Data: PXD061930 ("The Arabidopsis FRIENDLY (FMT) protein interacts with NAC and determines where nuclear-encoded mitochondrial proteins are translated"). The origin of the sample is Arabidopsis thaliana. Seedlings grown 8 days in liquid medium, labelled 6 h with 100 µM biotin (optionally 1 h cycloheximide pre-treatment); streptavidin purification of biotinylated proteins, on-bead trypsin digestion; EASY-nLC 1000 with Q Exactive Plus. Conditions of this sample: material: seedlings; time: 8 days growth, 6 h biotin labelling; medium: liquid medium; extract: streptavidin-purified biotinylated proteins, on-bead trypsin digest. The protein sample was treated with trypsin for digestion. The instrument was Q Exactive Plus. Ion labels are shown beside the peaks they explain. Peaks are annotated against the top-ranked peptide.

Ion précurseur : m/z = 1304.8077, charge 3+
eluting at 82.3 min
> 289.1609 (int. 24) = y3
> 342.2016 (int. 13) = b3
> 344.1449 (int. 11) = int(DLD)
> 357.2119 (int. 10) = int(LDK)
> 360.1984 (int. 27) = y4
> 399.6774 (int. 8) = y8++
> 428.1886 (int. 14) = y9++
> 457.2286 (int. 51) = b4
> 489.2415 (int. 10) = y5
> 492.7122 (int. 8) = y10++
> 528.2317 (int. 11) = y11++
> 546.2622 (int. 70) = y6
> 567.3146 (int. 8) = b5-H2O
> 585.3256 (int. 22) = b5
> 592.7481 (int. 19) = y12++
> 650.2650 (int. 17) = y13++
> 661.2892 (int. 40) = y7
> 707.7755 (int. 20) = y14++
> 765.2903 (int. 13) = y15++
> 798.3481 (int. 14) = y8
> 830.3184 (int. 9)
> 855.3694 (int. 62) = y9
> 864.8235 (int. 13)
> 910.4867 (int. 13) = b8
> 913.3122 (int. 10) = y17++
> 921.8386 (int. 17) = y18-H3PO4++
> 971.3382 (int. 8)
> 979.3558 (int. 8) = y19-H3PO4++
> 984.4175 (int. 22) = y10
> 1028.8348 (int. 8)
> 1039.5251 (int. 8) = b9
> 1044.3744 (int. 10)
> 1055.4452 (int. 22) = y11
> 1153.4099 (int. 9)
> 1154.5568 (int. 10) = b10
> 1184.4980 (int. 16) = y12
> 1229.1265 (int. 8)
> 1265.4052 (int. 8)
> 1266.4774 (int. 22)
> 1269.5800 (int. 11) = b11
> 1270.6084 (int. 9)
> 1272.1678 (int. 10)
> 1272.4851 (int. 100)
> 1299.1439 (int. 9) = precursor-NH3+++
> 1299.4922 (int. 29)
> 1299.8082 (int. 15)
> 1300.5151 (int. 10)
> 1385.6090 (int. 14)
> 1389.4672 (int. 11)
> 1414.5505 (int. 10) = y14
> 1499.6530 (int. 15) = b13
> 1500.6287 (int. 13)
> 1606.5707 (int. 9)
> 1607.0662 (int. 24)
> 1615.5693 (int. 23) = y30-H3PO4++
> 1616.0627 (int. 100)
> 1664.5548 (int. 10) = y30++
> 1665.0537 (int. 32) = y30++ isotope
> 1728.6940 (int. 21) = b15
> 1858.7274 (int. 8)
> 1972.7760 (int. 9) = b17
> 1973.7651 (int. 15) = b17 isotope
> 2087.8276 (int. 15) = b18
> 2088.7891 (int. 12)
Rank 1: IDLDKPEVEDDDDNDEDDS[Phospho]EDDDEAEGHDGEAGGR, probability 95%
Elemental formula: C148H219N42O81P
Calculated mass: 3911.4046 Da
Precursor mass error: -0.9 ppm
Intensity explained: 63%
Bond coverage: 24 of 34
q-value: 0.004
Source protein: Nascent polypeptide-associated complex subunit alpha-like protein 3 (At5g13850, Q6ICZ8)
Position in protein: 18-52
Residues whose order the peaks leave open: I1-L3, P6-V8, N14-D15, E16-D17, S19-E20, G33-R35